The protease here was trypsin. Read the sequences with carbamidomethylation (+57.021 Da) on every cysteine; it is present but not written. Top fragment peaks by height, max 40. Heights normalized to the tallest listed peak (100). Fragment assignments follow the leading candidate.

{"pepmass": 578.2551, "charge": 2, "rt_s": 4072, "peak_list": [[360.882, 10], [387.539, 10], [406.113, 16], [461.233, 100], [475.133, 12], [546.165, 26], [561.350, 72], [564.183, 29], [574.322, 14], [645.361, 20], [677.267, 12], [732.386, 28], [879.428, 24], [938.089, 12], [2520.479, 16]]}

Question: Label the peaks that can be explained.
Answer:
406.113: b3-H2O
461.233: y4
564.183: b5-H2O
574.322: y5
645.361: y6
677.267: b6-H2O
732.386: y7
879.428: y8

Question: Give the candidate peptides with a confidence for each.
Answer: EM(ox)M(ox)SAIAQDK
Probability: 0.99

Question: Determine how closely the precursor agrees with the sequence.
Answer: Calculated m/z 578.2547 implies an error of +0.8 ppm.